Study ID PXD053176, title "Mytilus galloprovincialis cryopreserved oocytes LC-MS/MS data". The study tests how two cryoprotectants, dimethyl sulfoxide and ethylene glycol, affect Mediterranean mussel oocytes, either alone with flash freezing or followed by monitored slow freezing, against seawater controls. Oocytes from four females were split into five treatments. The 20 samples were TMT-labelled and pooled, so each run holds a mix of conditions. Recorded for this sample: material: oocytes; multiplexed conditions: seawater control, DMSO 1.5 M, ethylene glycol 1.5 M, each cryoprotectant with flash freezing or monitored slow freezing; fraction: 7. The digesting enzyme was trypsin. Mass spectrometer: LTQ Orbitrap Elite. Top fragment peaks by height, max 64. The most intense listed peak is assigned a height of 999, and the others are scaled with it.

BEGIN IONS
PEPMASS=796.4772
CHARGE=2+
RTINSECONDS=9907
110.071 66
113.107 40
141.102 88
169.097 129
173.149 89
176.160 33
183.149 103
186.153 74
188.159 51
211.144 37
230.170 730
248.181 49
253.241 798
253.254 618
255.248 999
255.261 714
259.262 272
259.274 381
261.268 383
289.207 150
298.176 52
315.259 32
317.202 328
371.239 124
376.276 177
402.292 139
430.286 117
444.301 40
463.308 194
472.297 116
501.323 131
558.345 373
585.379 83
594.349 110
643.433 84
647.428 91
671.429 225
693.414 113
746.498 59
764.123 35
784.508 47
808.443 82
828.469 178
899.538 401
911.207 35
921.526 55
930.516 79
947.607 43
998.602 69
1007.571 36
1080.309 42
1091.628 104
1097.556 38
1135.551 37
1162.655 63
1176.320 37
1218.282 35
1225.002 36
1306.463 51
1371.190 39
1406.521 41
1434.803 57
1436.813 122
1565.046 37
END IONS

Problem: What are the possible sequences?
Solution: [TMT6plex]-SIAGILDVMSK[TMT6plex]
Confidence in the match: near certain
Lower-ranked matches: none close

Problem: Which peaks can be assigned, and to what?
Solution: 230.170 tag ion, 289.207 a1, 317.202 b1, 376.276 y1, 402.292 a2, 430.286 b2, 463.308 y2, 501.323 b3, 558.345 b4, 594.349 y3, 643.433 a5, 671.429 b5, 693.414 y4, 784.508 b6, 808.443 y5, 899.538 b7, 921.526 y6, 998.602 b8, 1091.628 y8

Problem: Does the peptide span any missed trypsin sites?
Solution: No missed cleavages.

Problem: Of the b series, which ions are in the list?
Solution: b1, b2, b3, b4, b5, b6, b7 and b8.